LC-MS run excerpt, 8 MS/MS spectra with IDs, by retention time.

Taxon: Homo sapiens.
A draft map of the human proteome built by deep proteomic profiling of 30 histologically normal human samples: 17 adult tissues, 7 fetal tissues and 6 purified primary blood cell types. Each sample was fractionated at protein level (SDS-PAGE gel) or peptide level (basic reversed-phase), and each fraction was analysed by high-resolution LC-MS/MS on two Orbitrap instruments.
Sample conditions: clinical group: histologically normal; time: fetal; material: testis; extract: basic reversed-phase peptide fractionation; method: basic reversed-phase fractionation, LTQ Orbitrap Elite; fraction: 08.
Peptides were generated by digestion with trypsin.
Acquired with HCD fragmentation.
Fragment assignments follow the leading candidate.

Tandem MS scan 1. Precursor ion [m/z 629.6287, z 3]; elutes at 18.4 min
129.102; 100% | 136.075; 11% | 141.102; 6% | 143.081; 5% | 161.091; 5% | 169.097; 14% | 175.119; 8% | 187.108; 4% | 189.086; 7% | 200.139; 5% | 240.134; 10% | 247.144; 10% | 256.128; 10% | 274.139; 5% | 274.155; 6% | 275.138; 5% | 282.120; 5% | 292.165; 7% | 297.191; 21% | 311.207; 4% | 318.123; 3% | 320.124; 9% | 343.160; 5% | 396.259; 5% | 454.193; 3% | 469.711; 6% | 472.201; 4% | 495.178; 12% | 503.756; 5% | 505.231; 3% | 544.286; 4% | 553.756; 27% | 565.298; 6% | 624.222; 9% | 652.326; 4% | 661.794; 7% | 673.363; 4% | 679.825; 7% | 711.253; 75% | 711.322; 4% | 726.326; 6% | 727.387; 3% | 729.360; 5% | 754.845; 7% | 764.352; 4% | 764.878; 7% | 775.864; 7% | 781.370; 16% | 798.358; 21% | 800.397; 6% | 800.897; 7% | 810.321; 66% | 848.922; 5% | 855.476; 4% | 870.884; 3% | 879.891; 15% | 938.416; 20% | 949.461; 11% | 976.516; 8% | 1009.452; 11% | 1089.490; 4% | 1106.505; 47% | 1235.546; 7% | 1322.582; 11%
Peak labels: 175.119 = y1+; 495.178 = y3+; 624.222 = y4+; 711.253 = y5+; 810.321 = y6+; 938.416 = y7+; 469.711 = y7++; 1009.452 = y8+; 505.231 = y8++; 1106.505 = y9+; 553.756 = y9++; 1235.546 = y10+; 1322.582 = y11+; 661.794 = y11++; 711.322 = y12++; 754.845 = y13++; 798.358 = y14++; 879.891 = y15++; 292.165 = b2+; 565.298 = b5+; 652.326 = b6+; 781.370 = b7+; 949.461 = b9+; 318.123 = y2-NH3+; 870.884 = y15-H2O++; 274.155 = b2-H2O+; 275.138 = b2-NH3+; 141.102 = internal PA-CO; 169.097 = internal PA; 187.108 = internal SV; 200.139 = internal AK; 256.128 = internal SSV-H2O; 274.139 = internal SSV; 297.191 = internal PAK; 396.259 = internal PAKV; 136.075 = immonium Y
Best match: KYSSVSEPAKVSEC(+57.02)C(+57.02)R [near certain, 99%]
Modifications: carbamidomethylation on C14 and carbamidomethylation on C15
Precursor mass error: -1.0 ppm
Organism: Homo sapiens
Order not fixed by the main ion series: none

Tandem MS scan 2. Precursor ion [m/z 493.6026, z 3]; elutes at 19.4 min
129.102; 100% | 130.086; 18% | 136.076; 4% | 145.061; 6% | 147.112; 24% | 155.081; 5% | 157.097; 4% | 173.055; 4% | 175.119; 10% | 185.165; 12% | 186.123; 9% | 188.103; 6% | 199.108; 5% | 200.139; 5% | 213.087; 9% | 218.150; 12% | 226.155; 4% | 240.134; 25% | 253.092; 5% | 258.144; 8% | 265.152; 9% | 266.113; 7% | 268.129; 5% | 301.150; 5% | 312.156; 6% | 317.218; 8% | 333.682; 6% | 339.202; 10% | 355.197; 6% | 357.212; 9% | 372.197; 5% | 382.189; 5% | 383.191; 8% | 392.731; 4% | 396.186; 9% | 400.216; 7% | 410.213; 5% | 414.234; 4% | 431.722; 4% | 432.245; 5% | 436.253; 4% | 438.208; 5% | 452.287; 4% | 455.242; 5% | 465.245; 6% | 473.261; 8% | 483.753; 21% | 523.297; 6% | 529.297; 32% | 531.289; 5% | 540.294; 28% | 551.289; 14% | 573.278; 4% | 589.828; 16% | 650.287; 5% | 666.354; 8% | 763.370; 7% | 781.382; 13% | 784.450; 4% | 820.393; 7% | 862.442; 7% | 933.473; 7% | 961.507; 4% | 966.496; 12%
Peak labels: 147.112 = y1+; 218.150 = y2+; 317.218 = y3+; 432.245 = y4+; 529.297 = y5+; 265.152 = y5++; 666.354 = y6+; 333.682 = y6++; 781.382 = y7+; 455.242 = y8++; 966.496 = y9+; 483.753 = y9++; 540.294 = y10++; 589.828 = y11++; 436.253 = y12+++; 173.055 = b1+; 301.150 = b2+; 400.216 = b3+; 129.102 = y1-H2O+; 130.086 = y1-NH3+; 200.139 = y2-H2O+; 414.234 = y4-H2O+; 763.370 = y7-H2O+; 382.189 = y7-H2O++; 531.289 = y10-H2O++; 383.191 = b3-NH3+; 933.473 = b8-NH3+; 573.278 = b10-NH3++; 145.061 = a1+; 186.123 = internal GK; 213.087 = internal PD; 253.092 = internal DH; 312.156 = internal PDV; 438.208 = internal GKDH
Best match: (+43.01)-EKVLGKDHPDVAK [near certain, 99%]
Modifications: carbamylation on the N-terminus
Precursor mass error: -2.0 ppm
Organism: Homo sapiens
Order not fixed by the main ion series: none

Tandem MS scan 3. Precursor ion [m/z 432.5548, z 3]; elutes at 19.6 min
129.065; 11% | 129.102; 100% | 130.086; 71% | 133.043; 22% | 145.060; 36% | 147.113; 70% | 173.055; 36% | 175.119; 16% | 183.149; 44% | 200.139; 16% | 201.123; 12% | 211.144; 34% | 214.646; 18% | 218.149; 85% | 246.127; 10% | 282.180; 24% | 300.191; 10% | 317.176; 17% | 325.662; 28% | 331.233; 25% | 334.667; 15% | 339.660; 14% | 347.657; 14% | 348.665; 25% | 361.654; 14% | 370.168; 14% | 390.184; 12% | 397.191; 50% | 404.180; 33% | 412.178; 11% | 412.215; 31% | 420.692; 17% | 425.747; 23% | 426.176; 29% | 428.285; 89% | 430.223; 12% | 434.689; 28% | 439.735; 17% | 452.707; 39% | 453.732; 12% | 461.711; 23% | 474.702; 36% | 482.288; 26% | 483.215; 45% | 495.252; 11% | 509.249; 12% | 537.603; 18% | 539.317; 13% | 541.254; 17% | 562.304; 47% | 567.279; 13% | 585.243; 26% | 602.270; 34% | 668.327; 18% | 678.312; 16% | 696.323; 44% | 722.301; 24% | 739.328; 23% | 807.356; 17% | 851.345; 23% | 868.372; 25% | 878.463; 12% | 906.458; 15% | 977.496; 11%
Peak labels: 147.113 = y1+; 218.149 = y2+; 331.233 = y3+; 428.285 = y4+; 214.646 = y4++; 425.747 = y7++; 482.288 = y8++; 562.304 = y9++; 173.055 = b1+; 602.270 = b4+; 739.328 = b5+; 370.168 = b5++; 868.372 = b6+; 434.689 = b6++; 483.215 = b7++; 129.102 = y1-H2O+; 130.086 = y1-NH3+; 200.139 = y2-H2O+; 201.123 = y2-NH3+; 539.317 = y5-H2O+; 585.243 = b4-NH3+; 722.301 = b5-NH3+; 361.654 = b5-NH3++; 851.345 = b6-NH3+; 426.176 = b6-NH3++; 474.702 = b7-NH3++; 145.060 = a1+; 183.149 = internal PL-CO; 211.144 = internal PL; 282.180 = internal PLA; 430.223 = internal C(+57.02)IR; 567.279 = internal C(+57.02)IRH; 133.043 = immonium C(cam)
Best match: (+43.01)-EC(+57.02)IRHEPLAK [near certain, 99%]
Modifications: carbamylation on the N-terminus and carbamidomethylation on C2
Precursor mass error: -2.0 ppm
Order not fixed by the main ion series: none

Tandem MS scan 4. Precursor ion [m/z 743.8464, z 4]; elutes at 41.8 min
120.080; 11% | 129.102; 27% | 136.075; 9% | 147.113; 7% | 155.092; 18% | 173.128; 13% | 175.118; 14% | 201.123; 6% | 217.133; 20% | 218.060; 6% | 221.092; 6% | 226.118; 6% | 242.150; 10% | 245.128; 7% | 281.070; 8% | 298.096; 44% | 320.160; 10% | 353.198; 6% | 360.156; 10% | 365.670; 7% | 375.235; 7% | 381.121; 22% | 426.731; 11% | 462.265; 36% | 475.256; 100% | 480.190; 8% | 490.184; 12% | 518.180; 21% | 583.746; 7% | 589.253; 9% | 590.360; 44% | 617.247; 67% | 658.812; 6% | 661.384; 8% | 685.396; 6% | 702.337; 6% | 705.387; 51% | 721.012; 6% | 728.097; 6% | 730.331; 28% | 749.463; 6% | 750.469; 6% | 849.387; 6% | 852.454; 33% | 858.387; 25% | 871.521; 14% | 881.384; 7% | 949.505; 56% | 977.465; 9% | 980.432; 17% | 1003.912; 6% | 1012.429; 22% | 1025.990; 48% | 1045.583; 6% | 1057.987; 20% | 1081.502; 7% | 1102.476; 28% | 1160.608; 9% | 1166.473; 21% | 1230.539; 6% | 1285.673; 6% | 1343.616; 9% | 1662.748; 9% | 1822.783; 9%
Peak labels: 175.118 = y1+; 375.235 = y3+; 462.265 = y4+; 590.360 = y5+; 705.387 = y6+; 353.198 = y6++; 852.454 = y7+; 426.731 = y7++; 949.505 = y8+; 475.256 = y8++; 1057.987 = y18++; 298.096 = b2+; 518.180 = b4+; 617.247 = b5+; 730.331 = b6+; 365.670 = b6++; 858.387 = b7+; 881.384 = b15++; 1012.429 = b17++; 1025.990 = y18-CH4SO++; 1003.912 = b17-NH3++; 490.184 = a4+; 589.253 = a5+; 702.337 = a6+; 173.128 = internal SL-CO; 201.123 = internal SL; 217.133 = internal PF-CO; 218.060 = internal C(+57.02)G; 221.092 = internal GY; 226.118 = internal QP; 242.150 = internal LQ; 245.128 = internal PF; 320.160 = internal GYV; 360.156 = internal FDP; 381.121 = internal C(+57.02)GY; 480.190 = internal C(+57.02)GYV; 120.080 = immonium F; 136.075 = immonium Y
Best match: HC(+57.02)GYVLQPSTM(+15.99)RDEAFDPFDKSSLR [near certain, 99%]
Modifications: carbamidomethylation on C2 and oxidation on M11
Precursor mass error: -0.9 ppm
Organism: Homo sapiens
Order not fixed by the main ion series: H1-C2, G3-Y4, P8-A15, F16-D17, S23-L24

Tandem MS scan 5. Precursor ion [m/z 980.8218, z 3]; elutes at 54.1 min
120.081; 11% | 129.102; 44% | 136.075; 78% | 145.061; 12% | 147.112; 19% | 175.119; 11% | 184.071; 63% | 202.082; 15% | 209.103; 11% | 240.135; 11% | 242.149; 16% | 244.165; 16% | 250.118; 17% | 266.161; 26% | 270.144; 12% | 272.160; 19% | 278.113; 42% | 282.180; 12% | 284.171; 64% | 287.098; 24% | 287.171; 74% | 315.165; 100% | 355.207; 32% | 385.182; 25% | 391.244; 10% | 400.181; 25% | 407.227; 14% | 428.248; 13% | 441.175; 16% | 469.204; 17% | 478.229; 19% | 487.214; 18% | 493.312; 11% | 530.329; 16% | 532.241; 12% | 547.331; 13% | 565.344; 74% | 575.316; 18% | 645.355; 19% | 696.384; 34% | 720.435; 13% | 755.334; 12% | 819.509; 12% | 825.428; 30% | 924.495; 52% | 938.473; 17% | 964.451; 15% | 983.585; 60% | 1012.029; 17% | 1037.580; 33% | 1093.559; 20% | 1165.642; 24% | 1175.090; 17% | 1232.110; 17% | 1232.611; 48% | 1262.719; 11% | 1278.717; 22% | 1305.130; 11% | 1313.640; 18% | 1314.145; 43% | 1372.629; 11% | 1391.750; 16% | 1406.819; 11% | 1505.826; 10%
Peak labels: 147.112 = y1+; 284.171 = y2+; 355.207 = y3+; 565.344 = y5+; 696.384 = y6+; 825.428 = y7+; 924.495 = y8+; 1037.580 = y9+; 1165.642 = y10+; 1278.717 = y11+; 1406.819 = y12+; 1012.029 = y17++; 1093.559 = y18++; 1175.090 = y19++; 1232.110 = y20++; 1313.640 = y21++; 145.061 = b1+; 202.082 = b2+; 315.165 = b3+; 478.229 = b4+; 755.334 = b6+; 129.102 = y1-H2O+; 266.161 = y2-H2O+; 1305.130 = y21-NH3++; 184.071 = b2-H2O+; 287.171 = a3+; 209.103 = internal AH; 242.149 = internal LQ; 250.118 = internal YN-CO; 278.113 = internal YN; 282.180 = internal PLA; 441.175 = internal YNY; 136.075 = immonium Y; 1232.611 = y20++ 13C; 1314.145 = y21++ 13C
Best match: (+43.01)-TGLYNYYDDEKEKLQIVEMPLAHK [near certain, 99%]
Modifications: carbamylation on the N-terminus
Precursor mass error: +2.1 ppm
Organism: Homo sapiens
Order not fixed by the main ion series: D8-E12, P20-L21

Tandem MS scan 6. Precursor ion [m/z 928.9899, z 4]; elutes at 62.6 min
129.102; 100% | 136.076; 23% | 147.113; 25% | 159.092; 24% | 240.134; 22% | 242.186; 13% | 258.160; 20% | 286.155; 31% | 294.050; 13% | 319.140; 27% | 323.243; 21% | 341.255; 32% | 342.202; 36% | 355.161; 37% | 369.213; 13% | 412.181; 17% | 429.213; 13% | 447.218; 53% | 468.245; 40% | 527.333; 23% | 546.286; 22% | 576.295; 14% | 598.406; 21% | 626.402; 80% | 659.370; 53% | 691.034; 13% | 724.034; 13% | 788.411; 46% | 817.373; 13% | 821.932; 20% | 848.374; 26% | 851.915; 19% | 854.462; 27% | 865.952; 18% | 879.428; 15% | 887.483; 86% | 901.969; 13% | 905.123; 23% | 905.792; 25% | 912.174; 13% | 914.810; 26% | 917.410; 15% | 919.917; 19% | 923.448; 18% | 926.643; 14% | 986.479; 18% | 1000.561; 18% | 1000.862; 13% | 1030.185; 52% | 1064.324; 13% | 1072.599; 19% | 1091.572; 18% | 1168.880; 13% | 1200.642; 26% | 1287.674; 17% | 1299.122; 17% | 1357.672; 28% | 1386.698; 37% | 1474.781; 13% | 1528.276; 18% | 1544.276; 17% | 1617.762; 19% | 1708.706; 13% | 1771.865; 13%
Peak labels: 147.113 = y1+; 447.218 = y4+; 546.286 = y5+; 659.370 = y6+; 788.411 = y7+; 887.483 = y8+; 1000.561 = y9+; 1200.642 = y11+; 1386.698 = y13+; 1544.276 = y29++; 242.186 = b2+; 341.255 = b3+; 527.333 = b4+; 626.402 = b5+; 905.123 = b25+++; 129.102 = y1-H2O+; 429.213 = y4-H2O+; 323.243 = b3-H2O+; 598.406 = a5+; 342.202 = internal IVE; 369.213 = internal PASL; 159.092 = immonium W
Best match: KLVWVPSDKSGFEPASLKEEVGEEAIVELVENGK [very likely, 90%]
Modifications: none
Precursor mass error: +1.6 ppm
Organism: Homo sapiens
Order not fixed by the main ion series: K1-L2, P6-V21, G22-E23, E24-A25, E31-G33

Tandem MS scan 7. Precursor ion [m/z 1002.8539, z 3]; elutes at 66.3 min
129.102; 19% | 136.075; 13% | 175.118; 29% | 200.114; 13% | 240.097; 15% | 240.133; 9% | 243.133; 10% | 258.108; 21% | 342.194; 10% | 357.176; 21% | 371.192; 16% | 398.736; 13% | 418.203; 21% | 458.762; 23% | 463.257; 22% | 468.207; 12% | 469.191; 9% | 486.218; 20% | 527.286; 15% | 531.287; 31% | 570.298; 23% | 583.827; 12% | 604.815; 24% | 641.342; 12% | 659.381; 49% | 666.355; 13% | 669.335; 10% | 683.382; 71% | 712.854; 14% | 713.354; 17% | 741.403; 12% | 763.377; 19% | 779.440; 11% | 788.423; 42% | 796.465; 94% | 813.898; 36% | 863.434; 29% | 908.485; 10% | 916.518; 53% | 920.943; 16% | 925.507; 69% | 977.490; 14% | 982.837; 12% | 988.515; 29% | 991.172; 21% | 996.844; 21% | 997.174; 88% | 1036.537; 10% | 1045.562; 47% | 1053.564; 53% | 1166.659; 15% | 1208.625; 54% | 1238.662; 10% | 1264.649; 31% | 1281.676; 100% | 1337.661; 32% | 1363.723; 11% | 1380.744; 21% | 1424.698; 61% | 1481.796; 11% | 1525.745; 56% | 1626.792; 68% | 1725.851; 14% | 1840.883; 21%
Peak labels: 175.118 = y1+; 418.203 = y3+; 531.287 = y4+; 659.381 = y5+; 788.423 = y6+; 916.518 = y7+; 458.762 = y7++; 1045.562 = y8+; 1208.625 = y9+; 604.815 = y9++; 1337.661 = y10+; 669.335 = y10++; 1424.698 = y11+; 712.854 = y11++; 1525.745 = y12+; 763.377 = y12++; 1626.792 = y13+; 813.898 = y13++; 1725.851 = y14+; 863.434 = y14++; 1840.883 = y15+; 920.943 = y15++; 977.490 = y16++; 200.114 = b1+; 570.298 = b4+; 683.382 = b5+; 342.194 = b5++; 796.465 = b6+; 398.736 = b6++; 925.507 = b7+; 463.257 = b7++; 1053.564 = b8+; 527.286 = b8++; 1166.659 = b9+; 583.827 = b9++; 1281.676 = b10+; 641.342 = b10++; 1380.744 = b11+; 1481.796 = b12+; 741.403 = b12++; 666.355 = b5-NH3+; 779.440 = b6-NH3+; 908.485 = b7-NH3+; 1036.537 = b8-NH3+; 1264.649 = b10-NH3+; 1363.723 = b11-NH3+; 996.844 = precursor-H2O+++; 997.174 = precursor-NH3+++; 240.097 = internal QE-H2O; 243.133 = internal EI; 258.108 = internal QE; 357.176 = internal QLD; 371.192 = internal IQE; 486.218 = internal EQLD; 136.075 = immonium Y; 713.354 = y11++ 13C
Best match: (+43.01)-RIQEIIEQLDVTTSEYEKEKLNER [near certain, 99%]
Modifications: carbamylation on the N-terminus
Precursor mass error: +3.1 ppm
Organism: Homo sapiens
Order not fixed by the main ion series: I2-E4, N22-E23

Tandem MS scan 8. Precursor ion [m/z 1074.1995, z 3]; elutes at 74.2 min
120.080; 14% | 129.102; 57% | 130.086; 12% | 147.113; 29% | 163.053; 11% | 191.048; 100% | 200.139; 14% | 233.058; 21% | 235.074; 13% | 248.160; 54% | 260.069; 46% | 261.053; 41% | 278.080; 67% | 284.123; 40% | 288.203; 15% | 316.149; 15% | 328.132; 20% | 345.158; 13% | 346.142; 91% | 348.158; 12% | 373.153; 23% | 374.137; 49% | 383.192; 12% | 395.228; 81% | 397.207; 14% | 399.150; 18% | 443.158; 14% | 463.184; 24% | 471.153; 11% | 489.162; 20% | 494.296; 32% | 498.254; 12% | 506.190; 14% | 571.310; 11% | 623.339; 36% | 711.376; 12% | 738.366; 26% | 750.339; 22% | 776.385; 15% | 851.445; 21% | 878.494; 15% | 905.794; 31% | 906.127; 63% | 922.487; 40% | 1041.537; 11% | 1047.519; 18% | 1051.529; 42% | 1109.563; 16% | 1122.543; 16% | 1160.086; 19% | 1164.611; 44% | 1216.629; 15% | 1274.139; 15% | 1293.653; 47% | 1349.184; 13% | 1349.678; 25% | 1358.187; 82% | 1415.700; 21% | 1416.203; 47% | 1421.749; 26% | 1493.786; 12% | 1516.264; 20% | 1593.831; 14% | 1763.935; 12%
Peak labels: 147.113 = y1+; 248.160 = y2+; 395.228 = y3+; 494.296 = y4+; 623.339 = y5+; 738.366 = y6+; 851.445 = y7+; 922.487 = y8+; 1051.529 = y9+; 1164.611 = y10+; 1293.653 = y11+; 1421.749 = y12+; 711.376 = y12++; 1593.831 = y14+; 1763.935 = y16+; 1109.563 = y20++; 1160.086 = y21++; 1216.629 = y22++; 1274.139 = y23++; 1358.187 = y25++; 1415.700 = y26++; 191.048 = b1+; 278.080 = b2+; 506.190 = b4+; 129.102 = y1-H2O+; 130.086 = y1-NH3+; 1349.184 = y25-H2O++; 1349.678 = y25-NH3++; 260.069 = b2-H2O+; 373.153 = b3-H2O+; 163.053 = a1+; 200.139 = internal AK; 284.123 = internal DPA; 316.149 = internal SLD; 397.207 = internal LDPA; 399.150 = internal DPAD; 498.254 = internal PADLT; 120.080 = immonium F; 1416.203 = y26++ 13C
Best match: (+43.01)-M(+15.99)SLDPADLTHDTTGLTAKELEALDEVFTK [very likely, 90%]
Modifications: carbamylation on the N-terminus and oxidation on M1
Precursor mass error: +8.5 ppm
Organism: Homo sapiens
Order not fixed by the main ion series: P5-A6, H10-T13, G14-L15, T16-A17